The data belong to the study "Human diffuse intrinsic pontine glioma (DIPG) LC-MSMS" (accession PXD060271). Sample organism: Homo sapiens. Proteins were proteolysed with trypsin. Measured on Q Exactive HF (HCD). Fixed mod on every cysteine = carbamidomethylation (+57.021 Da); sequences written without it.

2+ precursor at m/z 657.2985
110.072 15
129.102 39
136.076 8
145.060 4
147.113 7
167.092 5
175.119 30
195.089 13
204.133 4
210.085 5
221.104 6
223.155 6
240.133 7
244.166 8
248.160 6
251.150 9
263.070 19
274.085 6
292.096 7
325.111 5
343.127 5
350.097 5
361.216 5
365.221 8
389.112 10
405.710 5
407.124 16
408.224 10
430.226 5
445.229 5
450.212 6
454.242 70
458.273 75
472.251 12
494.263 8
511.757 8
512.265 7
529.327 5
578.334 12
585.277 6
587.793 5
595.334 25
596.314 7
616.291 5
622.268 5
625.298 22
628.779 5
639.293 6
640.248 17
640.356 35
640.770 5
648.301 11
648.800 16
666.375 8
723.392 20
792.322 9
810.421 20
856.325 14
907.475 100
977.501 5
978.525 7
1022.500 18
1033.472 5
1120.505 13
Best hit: GSM[+15.9949]DPSGAHPSVR
How sure: very strong, 99%
Also possible: none found
Theoretical neutral mass: 1312.5830 Da; Precursor error: -0.4 ppm; Bonds covered: 10 of 12; Measured neutral mass: 1312.582 Da
Assigned peaks: imm. H = 110.072, b2 = 145.060, y1 = 175.119, internal-M[+15.9949]D = 263.070, b3-H2O = 274.085, b3 = 292.096, b4-CH4SO = 343.127, y3 = 361.216, b4-H2O = 389.112, y8²⁺ = 405.710, b4 = 407.124, internal-PSGAH = 450.212, y9²⁺ = 454.242, y4 = 458.273, y10²⁺ = 511.757, y11²⁺ = 585.277, y5 = 595.334, precursor-CH4SO²⁺ = 625.298, precursor-H2O²⁺ = 648.301, precursor-H2O²⁺ isotope = 648.800, y6 = 666.375, y7 = 723.392, b9-CH4SO = 792.322, y8 = 810.421, b9 = 856.325, y9 = 907.475, y10 = 1022.500